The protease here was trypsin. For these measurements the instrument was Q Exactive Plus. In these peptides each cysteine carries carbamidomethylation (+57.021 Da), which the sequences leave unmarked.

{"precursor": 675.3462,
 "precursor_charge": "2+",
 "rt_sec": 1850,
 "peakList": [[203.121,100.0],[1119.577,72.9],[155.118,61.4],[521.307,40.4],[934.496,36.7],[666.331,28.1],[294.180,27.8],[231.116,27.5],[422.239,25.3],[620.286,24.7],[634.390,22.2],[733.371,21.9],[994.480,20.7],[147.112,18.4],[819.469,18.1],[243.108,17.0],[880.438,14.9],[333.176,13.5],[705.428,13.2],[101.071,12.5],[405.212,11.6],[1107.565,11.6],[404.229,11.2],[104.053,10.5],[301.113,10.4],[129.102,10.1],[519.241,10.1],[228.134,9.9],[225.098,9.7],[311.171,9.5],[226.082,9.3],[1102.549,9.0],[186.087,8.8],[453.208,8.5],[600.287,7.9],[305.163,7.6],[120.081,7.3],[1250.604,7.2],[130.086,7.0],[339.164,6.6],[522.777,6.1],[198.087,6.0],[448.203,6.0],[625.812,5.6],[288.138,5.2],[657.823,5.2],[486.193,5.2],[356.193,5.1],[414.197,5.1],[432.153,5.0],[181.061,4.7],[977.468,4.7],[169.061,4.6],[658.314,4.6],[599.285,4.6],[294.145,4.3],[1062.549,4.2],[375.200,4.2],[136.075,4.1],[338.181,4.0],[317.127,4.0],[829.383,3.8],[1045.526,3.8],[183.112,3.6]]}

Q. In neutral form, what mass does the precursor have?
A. From (m/z − 1.00728) × 2 we get 1348.678 Da.

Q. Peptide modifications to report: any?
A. Negative.

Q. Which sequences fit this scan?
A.
  VMGQDNAIVQFK (99%)

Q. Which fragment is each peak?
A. 203.121 a2; 1119.577 y10; 521.307 y4; 934.496 y8; 294.180 y2; 231.116 b2; 422.239 y3; 634.390 y5; 147.112 y1; 819.469 y7; 705.428 y6; 101.071 immonium Q; 405.212 y3-NH3; 404.229 y3-H2O; 104.053 immonium M; 301.113 internal-GQD; 129.102 y1-H2O; 228.134 internal-VQ; 1102.549 y10-NH3; 186.087 internal-GQ; 120.081 immonium F; 130.086 y1-NH3; 522.777 y9-H2O²⁺; 625.812 y11²⁺; 288.138 b3; 414.197 internal-DNAI; 432.153 internal-MGQD; 1062.549 y9; 375.200 internal-VQF; 317.127 internal-MGQ; 829.383 b8; 1045.526 y9-NH3